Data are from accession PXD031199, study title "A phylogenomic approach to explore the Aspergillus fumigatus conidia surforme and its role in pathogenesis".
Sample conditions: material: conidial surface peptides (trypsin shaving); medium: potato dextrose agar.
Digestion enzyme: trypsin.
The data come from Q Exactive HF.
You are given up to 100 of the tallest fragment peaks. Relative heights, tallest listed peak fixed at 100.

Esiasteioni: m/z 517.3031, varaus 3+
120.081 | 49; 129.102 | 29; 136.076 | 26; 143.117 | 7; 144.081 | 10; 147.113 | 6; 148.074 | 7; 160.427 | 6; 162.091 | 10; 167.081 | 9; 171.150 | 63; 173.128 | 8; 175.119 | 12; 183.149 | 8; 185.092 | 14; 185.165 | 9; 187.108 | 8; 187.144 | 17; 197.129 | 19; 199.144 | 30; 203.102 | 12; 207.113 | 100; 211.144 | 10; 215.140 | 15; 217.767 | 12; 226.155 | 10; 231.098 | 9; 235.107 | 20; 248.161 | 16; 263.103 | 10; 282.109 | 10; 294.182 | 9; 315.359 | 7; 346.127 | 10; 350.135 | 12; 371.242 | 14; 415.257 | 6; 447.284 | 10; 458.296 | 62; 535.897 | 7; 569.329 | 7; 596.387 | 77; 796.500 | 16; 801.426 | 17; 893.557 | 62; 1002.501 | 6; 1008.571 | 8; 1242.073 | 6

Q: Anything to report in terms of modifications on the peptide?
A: No, none.

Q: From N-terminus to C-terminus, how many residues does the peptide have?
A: It has 14 residues.

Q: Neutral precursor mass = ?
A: First m/z − 1.00728, then × 3: 1548.887 Da.

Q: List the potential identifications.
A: VVITEDPSLPKPVR (almost certain)

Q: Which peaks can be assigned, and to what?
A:
596.39  y5
171.15  a2
893.56  y8
199.14  b2
796.50  y7
371.24  y3
175.12  y1
346.13  internal TED
447.28  y8++
1008.57  y9